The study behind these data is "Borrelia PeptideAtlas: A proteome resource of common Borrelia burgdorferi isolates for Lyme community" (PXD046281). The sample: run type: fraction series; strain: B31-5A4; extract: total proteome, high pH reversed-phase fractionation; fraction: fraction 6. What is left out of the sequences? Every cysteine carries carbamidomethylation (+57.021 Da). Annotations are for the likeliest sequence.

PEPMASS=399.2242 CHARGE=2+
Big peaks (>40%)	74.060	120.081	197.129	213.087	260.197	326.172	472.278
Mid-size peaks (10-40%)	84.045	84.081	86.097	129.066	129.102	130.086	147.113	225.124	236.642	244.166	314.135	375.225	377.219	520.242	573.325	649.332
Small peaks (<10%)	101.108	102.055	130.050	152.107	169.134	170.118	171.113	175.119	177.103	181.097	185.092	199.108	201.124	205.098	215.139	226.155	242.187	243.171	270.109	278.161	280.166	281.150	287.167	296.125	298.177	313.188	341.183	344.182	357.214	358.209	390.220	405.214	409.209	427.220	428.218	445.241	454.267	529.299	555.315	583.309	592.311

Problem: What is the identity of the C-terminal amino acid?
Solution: Lysine [K].

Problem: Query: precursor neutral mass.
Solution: It comes to 796.434 Da, via (m/z − 1.00728) × 2.

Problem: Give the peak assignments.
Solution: y1 +K (147.113), y2 +L (260.197), y3 +D (375.225), y4 +P (472.278), y4^2 (236.642), y5 +T (573.325), y5^2 (287.167), b2 +[Glu->pyro-Glu]-EI (225.124), b3 +T (326.172), y1-18 (129.102), y1-17 (130.086), y2-18 (242.187), y2-17 (243.171), y3-18 (357.214), y4-18 (454.267), y5-18 (555.315), y5-18^2 (278.161), b4-18 (405.214), b5-18 (520.242), a1 (84.045), a2 (197.129), a3 (298.177), precursor-18^2 (390.220), internal TP-28 (171.113), internal TP-18 (181.097), internal PD-28 (185.092), internal TP (199.108), internal PD (213.087), internal IT (215.139), internal TPD-18 (296.125), internal TPD (314.135), internal ITPD (427.220), T immonium (74.060), K-17 immonium (84.081), L/I immonium (86.097), K immonium (101.108), E immonium (102.055)

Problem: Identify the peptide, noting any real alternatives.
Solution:
#1 [Glu->pyro-Glu]-EITPDLK (prob. 0.99)